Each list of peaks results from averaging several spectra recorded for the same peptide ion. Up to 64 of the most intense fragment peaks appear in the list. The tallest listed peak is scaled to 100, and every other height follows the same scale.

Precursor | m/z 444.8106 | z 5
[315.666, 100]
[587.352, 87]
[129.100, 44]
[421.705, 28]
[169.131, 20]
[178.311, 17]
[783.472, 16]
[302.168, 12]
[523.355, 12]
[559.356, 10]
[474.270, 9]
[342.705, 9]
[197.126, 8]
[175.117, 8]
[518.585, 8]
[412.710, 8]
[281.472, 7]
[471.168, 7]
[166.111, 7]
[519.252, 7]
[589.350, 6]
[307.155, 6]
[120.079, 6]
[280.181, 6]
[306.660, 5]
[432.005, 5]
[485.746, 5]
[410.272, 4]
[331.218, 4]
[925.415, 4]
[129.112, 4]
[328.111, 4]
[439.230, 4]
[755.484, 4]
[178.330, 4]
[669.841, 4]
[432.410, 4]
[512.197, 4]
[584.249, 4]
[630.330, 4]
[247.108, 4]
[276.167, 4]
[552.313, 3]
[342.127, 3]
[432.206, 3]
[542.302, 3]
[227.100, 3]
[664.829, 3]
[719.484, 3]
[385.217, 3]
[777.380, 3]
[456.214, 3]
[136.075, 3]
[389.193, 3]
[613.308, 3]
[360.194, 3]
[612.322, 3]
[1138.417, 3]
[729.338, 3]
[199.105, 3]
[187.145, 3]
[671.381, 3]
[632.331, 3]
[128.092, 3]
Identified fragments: y1 +R = 175.117, y2 +R = 331.218, y2++ = 166.111, y5 +PSD = 630.330, y5++ = 315.666, y7++ +PD = 421.705, y7+++ = 281.472, y8++ +K = 485.746, y9++ +L = 542.302, y13++ = 777.380, y13+++ = 518.585, y5-H2O = 612.322, y5-NH3 = 613.308, y5-H2O++ = 306.660, y5-NH3++ = 307.155, b3-CH4SO = 328.111, b12-H2O++ = 729.338, parent-CH4SO^5 = 432.005, internal PED = 342.127, internal PSDR = 456.214, internal PEDE = 471.168, internal PDPSD = 512.197, internal PEDEL = 584.249, immonium F = 120.079, immonium R = 129.112, parent-CH4SO^5 isotope = 432.206, parent-CH4SO^5 2nd isotope = 432.410
Best candidate: M(ox)DEFKPEDELKPDPSDRR
Conf.: 90%
Elemental formula: C93H146N26O35S; Backbone bonds with an ion: 7 of 17

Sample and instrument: Species of origin: Escherichia coli. Fragmentation used: HCD.